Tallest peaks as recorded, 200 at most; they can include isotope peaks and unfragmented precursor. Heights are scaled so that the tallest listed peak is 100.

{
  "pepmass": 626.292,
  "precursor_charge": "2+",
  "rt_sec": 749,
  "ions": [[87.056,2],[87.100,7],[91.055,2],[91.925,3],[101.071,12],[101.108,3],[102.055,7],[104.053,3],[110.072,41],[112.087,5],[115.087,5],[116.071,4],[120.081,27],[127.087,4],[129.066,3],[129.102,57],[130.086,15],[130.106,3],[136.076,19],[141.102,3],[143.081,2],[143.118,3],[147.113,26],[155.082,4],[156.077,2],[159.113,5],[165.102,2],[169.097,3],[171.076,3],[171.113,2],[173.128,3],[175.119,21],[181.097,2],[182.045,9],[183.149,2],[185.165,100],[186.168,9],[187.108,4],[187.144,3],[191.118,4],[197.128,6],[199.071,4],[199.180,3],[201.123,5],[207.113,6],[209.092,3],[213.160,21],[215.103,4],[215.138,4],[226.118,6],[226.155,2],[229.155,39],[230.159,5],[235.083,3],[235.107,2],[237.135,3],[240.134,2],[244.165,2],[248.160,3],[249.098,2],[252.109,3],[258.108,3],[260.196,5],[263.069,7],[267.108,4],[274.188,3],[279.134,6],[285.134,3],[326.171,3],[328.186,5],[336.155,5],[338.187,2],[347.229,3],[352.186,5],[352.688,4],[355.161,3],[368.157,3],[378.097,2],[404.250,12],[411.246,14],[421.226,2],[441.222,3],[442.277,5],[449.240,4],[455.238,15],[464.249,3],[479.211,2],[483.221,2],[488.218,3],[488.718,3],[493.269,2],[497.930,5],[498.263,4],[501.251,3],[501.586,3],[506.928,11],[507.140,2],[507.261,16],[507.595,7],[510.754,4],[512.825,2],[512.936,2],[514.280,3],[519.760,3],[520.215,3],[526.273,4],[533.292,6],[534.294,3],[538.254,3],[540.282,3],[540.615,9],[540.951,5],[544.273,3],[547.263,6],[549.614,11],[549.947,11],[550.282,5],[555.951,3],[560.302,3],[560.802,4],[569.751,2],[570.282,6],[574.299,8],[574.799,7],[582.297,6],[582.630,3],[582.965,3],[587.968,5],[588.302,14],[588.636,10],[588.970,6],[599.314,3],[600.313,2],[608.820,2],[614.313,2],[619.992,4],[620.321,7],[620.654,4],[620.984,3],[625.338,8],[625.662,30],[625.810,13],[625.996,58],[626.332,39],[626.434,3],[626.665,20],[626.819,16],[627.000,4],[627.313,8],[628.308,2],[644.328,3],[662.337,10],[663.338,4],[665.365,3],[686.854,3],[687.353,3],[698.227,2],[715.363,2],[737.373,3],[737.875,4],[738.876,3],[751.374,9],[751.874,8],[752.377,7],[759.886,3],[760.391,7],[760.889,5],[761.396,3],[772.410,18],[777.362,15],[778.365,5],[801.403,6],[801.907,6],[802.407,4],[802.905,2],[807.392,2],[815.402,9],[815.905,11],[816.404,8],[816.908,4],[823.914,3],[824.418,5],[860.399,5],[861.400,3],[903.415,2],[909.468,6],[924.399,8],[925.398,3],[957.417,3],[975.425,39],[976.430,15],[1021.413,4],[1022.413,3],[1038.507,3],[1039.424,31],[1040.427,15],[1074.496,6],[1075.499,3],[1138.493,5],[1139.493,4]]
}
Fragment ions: y1 +K (147.11) | y2 +I (260.20) | y3 +S (347.23) | y4 +G (404.25) | y5 +E (533.29) | y6 +E (662.34) | y7 +D (777.36) | y8 +M[+15.9949] (924.40) | y9 +D (1039.42) | y9^2+ (520.22) | y10 +V (1138.49) | y10^2+ (569.75) | b2 +IV (213.16) | b3 +D (328.19) | y1-18 (129.10) | y1-17 (130.09) | y6-18 (644.33) | y8-64 (860.40) | y9-64 (975.43) | y9-18 (1021.41) | y9-64^2+ (488.22) | y10-64 (1074.50) | a2 (185.17) | int DM[+15.9949]D (378.10) | int DM[+15.9949]DE (507.14) | K immonium (101.11) | E immonium (102.06) | M immonium (104.05) | y1-18 13C (130.11) | a2 13C (186.17) | y9-64^2+ 13C (488.72) | y5 13C (534.29) | y6 13C (663.34) | y7 13C (778.37) | y8-64 13C (861.40) | y8 13C (925.40) | y9-64 13C (976.43) | y9-18 13C (1022.41) | y9 13C (1040.43) | y10-64 13C (1075.50) | y10 13C (1139.49)
Sequences that fit:
  IVDM[+15.9949]DEEGSIK (confidence 0.99)
Mods: oxidation on M4 | Bond coverage: 10 of 10 | From protein: Cobalamin B12-binding domain protein (TEPIRE1_0325, F4LTG3) | Residues: 9-19 | Protein's organism: Tepidanaerobacter acetatoxydans | Observed mass: 1250.569 Da | Residues the ladder does not order: none

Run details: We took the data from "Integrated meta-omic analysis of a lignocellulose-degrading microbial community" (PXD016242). The protease here was trypsin. MS2 spectra: HCD, acquired on Q Exactive.